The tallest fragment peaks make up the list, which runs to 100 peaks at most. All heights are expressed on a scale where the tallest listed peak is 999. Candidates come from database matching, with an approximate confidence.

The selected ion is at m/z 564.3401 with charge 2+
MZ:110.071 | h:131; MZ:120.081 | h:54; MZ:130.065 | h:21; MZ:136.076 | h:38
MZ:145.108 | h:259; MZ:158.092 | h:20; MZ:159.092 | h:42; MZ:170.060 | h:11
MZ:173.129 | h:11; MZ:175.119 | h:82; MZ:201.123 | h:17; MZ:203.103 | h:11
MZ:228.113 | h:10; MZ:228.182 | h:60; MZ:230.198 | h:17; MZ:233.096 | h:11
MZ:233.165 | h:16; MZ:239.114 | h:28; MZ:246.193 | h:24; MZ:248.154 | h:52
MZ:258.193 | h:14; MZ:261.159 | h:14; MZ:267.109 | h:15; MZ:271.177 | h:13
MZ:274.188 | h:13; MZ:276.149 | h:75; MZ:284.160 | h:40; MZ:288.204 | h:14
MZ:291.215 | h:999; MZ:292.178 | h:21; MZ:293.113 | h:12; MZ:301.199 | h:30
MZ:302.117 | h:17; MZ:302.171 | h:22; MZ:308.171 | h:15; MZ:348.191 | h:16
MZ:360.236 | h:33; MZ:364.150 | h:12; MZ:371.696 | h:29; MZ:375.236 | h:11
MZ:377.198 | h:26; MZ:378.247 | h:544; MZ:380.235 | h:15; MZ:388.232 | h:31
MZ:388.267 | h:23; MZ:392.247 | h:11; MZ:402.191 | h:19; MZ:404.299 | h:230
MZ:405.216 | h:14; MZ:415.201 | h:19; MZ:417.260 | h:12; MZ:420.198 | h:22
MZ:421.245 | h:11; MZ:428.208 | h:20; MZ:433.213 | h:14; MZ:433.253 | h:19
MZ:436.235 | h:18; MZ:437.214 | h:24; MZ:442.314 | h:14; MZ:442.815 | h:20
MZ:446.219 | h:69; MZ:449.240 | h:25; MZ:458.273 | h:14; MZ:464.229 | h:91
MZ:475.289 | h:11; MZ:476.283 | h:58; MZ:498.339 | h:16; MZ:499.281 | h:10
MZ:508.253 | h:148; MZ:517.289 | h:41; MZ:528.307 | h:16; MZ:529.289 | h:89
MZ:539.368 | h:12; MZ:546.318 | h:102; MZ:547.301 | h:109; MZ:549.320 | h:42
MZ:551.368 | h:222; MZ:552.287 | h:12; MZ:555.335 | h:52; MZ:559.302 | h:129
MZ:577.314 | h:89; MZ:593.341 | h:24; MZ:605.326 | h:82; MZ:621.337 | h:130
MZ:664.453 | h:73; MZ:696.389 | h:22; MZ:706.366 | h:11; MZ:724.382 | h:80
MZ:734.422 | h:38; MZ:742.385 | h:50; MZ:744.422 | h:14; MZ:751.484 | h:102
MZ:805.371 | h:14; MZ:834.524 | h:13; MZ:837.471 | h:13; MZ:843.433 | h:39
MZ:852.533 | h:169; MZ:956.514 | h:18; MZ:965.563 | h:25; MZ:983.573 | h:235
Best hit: [+144.1021]-MTSLFIK[+144.1021], 99%
PTMs: an iTRAQ 4-plex tag on the N-terminus and an iTRAQ 4-plex tag on K7 | Matched intensity: 51% | Protein: Dynein axonemal heavy chain 8 (Dnah8, Q91XQ0) | Location: 525-531 | Taxon: Mus musculus | Order taken from the database: none
Assignments: 120.08 (Imm-F) | 145.11 (whole tag) | 173.13 (internal SL-CO) | 201.12 (internal SL) | 233.17 (internal LF-CO) | 248.15 (a1) | 261.16 (internal LF) | 274.19 (y1-NH3) | 276.15 (b1) | 284.16 (internal TSL-H2O) | 291.22 (y1) | 302.17 (internal TSL) | 348.19 (internal SLF) | 377.20 (b2) | 404.30 (y2) | 436.24 (a3) | 446.22 (b3-H2O) | 449.24 (internal TSLF) | 464.23 (b3) | 549.32 (a4) | 551.37 (y3) | 555.34 (precursor-H2O++) | 559.30 (b4-H2O) | 577.31 (b4) | 664.45 (y4) | 696.39 (a5) | 706.37 (b5-H2O) | 724.38 (b5) | 751.48 (y5) | 834.52 (y6-H2O) | 837.47 (b6) | 852.53 (y6)

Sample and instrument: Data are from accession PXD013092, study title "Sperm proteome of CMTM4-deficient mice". Species: Mus musculus. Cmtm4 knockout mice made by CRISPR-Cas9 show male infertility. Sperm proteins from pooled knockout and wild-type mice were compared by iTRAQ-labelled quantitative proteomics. Recorded for this sample: material: sperm; itraq mix: Cmtm4 knockout and wild type. Proteins were subjected to digestion with trypsin. Acquisition was done on Q Exactive.